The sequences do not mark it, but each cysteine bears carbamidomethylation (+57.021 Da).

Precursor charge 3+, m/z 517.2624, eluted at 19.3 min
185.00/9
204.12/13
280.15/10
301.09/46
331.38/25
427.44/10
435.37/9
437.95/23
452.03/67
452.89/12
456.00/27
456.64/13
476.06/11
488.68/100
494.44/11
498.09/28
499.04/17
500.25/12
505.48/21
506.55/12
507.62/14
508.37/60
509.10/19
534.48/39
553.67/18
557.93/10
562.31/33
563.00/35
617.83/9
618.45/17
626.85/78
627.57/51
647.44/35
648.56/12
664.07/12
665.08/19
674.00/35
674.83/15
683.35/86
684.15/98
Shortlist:
* SPLEEFADSLKEGK, probability 90%
Calculated monoisotopic mass: 1548.7672 Da | Matched intensity: 27% | Bond coverage: 6 of 13 | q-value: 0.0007 | Precursor neutral mass: 1548.765 Da | Order taken from the database: S1-P2, F6-D8, S9-E12, G13-K14
Peak annotations: 683.35 = y12++, 626.85 = y11++, 674.00 = b12++, 562.31 = y10++, 498.09 = y9++, 331.38 = y6++, 204.12 = y2, 280.15 = b3-H2O, 185.00 = b2

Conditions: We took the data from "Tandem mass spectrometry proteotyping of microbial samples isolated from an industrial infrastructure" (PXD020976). Protein cleavage by trypsin. Source instrument: LTQ Orbitrap. Fragment tolerance: 0.5 m/z.